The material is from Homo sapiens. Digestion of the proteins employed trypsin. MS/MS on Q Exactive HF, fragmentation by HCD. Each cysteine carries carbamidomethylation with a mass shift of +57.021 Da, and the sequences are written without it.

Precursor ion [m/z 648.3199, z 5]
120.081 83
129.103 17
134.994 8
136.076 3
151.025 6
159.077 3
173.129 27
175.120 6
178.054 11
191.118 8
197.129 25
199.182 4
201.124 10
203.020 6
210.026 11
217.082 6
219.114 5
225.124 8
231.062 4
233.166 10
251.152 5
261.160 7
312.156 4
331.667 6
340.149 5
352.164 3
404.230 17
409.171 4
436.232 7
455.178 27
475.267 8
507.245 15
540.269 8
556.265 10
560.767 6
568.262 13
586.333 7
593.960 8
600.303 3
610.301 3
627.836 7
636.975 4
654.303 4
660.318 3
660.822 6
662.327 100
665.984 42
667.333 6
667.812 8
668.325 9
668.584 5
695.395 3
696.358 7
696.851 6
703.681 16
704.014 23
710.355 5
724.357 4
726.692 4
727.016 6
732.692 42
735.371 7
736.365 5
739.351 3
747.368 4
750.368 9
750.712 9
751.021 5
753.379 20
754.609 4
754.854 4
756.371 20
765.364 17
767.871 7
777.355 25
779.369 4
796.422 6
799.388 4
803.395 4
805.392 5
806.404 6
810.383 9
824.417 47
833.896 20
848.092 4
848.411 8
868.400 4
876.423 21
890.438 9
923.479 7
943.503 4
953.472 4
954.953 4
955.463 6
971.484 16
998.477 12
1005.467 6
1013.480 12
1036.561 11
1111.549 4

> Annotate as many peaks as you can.
- y1 +R, 175.12
- y3 +NF, 436.23
- y5 +PE, 662.33
- y5^2+, 331.67
- y6 +D, 777.36
- y7 +V, 876.42
- y8 +H, 1013.48
- y8^2+, 507.25
- y10^2+ +KL, 627.84
- y12^2+ +CD, 765.36
- y13^2+ +H, 833.90
- y13^3+, 556.27
- y14^2+ +L, 890.44
- y14^3+, 593.96
- y15^2+ +E, 954.95
- y15^3+, 636.98
- y16^2+ +S, 998.48
- y16^3+, 665.98
- y17^3+ +L, 703.68
- y18^3+ +S, 732.69
- y19^3+ +A, 756.37
- y20^3+ +F, 805.39
- b2 +(pyro)-QL, 225.12
- b3 +D, 340.15
- b4 +D, 455.18
- b5 +L, 568.26
- b6 +K, 696.36
- b7 +G, 753.38
- b8 +A, 824.42
- b9 +F, 971.48
- b7-18, 735.37
- b8-18, 806.40
- b9-18, 953.47
- b11-18, 1111.55
- a2, 197.13
- a3, 312.16
- a5, 540.27
- a8, 796.42
- internal AS, 159.08
- internal SL-28, 173.13
- internal AF-28, 191.12
- internal SL, 201.12
- internal SE, 217.08
- internal AF, 219.11
- internal DD, 231.06
- internal LH, 251.15
- internal HVD, 352.16
- internal KGAF, 404.23
- imm. F, 120.08
- y17^3+ isotope, 704.01
- y15^2+ isotope, 955.46

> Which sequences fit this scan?
(pyro)-QLDDLKGAFASLSELHCDKLHVDPENFR, 99%

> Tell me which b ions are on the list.
b2, b3, b4, b5, b6, b7, b8 and b9.